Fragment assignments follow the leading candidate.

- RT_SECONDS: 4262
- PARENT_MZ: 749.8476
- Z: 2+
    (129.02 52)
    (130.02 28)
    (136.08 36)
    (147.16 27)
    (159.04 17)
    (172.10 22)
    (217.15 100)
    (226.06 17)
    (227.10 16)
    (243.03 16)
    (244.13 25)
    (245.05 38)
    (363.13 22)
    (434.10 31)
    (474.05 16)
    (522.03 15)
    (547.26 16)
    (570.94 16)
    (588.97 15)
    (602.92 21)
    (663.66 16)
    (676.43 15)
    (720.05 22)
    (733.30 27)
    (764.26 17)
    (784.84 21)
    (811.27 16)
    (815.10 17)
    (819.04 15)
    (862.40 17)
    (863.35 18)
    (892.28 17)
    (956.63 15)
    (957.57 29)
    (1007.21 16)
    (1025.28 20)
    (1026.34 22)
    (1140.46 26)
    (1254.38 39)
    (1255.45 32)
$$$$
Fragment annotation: 147.16: y1, 363.13: y3, 434.10: y4, 547.26: y5, 733.30: y6, 862.40: y7, 1025.28: y8, 1140.46: y9, 570.94: y9(2+), 1254.38: y10, 245.05: b2, 474.05: b4, 129.02: y1-H2O, 217.15: a2, 136.08: imm Y, 159.04: imm W, 1255.45: y10 M+1
Call: MLNDYEWIASEK
Confidence in the match: high, 99%
Lower-ranked matches: nothing close
Calculated mass: 1497.6810 Da
Error: -0.2 ppm
Backbone bonds with an ion: 9 of 11
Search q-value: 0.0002
Stretches of unproven order: M1-L2, S10-E11

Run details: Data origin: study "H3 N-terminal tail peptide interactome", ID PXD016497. Material from Xenopus laevis was analysed. Experimental condition: material: egg extract; extract: biotinylated H3.3 N-terminal tail peptide pull-down, streptavidin beads. The digesting enzyme was trypsin. The fragmentation method was HCD, and the measurements were made on Orbitrap Fusion. MS2 resolution: low (0.5 m/z tolerance).